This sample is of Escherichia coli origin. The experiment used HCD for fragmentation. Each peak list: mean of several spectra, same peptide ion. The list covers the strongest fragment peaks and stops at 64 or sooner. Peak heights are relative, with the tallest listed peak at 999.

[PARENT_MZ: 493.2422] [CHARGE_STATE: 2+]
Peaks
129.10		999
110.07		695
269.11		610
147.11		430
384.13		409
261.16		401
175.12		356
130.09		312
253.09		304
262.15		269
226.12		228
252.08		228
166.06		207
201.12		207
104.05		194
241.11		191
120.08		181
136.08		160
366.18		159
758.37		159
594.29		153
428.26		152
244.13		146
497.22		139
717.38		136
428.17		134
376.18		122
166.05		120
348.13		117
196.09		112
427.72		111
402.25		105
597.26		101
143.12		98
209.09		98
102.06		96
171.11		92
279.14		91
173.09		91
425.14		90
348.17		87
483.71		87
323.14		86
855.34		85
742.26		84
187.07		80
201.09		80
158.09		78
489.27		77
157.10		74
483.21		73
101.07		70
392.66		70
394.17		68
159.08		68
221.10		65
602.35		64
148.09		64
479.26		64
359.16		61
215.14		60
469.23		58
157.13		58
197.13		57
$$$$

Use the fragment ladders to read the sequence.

Neutral precursor mass: 984.470 Da, from m/z 493.2422 at charge 2+.

y ladder as read from the C-terminus, with water plus a proton (19.018) as the base:
y1 147.11: +128.09 = K
y2 261.16: +114.05 = N
y3 376.18: +115.02 = D
y4 489.27: +113.09 = L/I
y5 602.35: +113.08 = L/I
y6 717.38: +115.03 = D
Last y ion to MH+: 268.10 = tentatively H + M, order unknown

Series: b; read from: N-terminus; start: a proton (1.007):
b2 269.11: +268.10 = tentatively H + M, order unknown
b3 384.13: +115.02 = D
b4 497.22: +113.09 = L/I

Together the steps give [gap 268.10]DLLDNK, with each open stretch written as its mass. L = Leu or Ile.

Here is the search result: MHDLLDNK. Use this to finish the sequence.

- MH: calculated 268.099, observed 268.10
The peptide's calculated mass is 984.470 Da.

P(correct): 99%
Fragment annotation: 147.11 y1, 261.16 y2, 376.18 y3, 489.27 y4, 602.35 y5, 717.38 y6, 427.72 y7(2+), 269.11 b2, 384.13 b3, 497.22 b4, 129.10 y1-18, 130.09 y1-17, 244.13 y2-17, 359.16 y3-17, 241.11 a2, 469.23 a4, 366.18 int HDL, 479.26 int HDLL, 104.05 Imm-M, 110.07 Imm-H